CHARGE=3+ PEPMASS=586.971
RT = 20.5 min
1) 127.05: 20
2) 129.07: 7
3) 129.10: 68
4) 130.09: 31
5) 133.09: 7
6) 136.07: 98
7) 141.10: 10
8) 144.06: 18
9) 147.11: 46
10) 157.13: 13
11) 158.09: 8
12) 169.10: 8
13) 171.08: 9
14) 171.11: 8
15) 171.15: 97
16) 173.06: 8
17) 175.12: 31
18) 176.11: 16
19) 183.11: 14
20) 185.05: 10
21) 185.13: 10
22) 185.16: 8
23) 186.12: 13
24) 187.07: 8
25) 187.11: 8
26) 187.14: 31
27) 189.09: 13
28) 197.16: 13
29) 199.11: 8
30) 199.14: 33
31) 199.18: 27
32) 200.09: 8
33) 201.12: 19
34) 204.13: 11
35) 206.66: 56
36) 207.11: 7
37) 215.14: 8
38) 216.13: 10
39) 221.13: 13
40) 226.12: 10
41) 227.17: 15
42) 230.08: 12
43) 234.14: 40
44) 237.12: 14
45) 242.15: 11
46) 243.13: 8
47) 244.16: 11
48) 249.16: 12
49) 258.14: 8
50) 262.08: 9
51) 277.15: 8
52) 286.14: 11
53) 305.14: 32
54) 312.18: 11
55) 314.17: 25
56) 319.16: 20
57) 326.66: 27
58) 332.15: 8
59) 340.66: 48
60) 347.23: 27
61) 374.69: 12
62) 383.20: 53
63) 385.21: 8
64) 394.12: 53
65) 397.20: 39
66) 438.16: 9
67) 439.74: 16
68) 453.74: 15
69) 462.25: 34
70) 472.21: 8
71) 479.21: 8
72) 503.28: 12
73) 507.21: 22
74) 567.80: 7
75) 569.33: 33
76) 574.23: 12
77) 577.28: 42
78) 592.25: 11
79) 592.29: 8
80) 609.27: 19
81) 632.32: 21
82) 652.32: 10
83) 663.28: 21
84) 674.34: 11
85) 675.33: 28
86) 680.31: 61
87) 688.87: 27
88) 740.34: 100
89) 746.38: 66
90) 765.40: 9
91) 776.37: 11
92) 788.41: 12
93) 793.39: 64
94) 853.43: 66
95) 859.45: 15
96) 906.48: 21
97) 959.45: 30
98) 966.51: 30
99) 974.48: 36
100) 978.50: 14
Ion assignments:
147.11 y1 +K
234.14 y2 +S
347.23 y3 +L
462.25 y4 +D
577.28 y5 +D
740.34 y6 +Y
853.43 y7 +I
966.51 y8 +I
230.08 b2 +DN
472.21 b4 +GK[+57.0215]
609.27 b5 +H
305.14 b5^2
680.31 b6 +A
340.66 b6^2
793.39 b7 +L
397.20 b7^2
906.48 b8 +I
453.74 b8^2
129.10 y1-H2O
130.09 y1-NH3
216.13 y2-H2O
592.25 b5-NH3
663.28 b6-NH3
332.15 b6-NH3^2
776.37 b7-NH3
652.32 a6
765.40 a7
394.12 internal-YDD
507.21 internal-IYDD
136.07 Imm-Y
Peptide: DNGK[+57.0215]HALIIYDDLSK
Confidence: 45%
Next best: [+57.0215]-DNGKHALIIYDDLSK (15%); DNGKH[+57.0215]ALIIYDDLSK (10%)

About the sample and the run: organism=Mus musculus. Digestion enzyme: trypsin. Acquired on Q Exactive with HCD.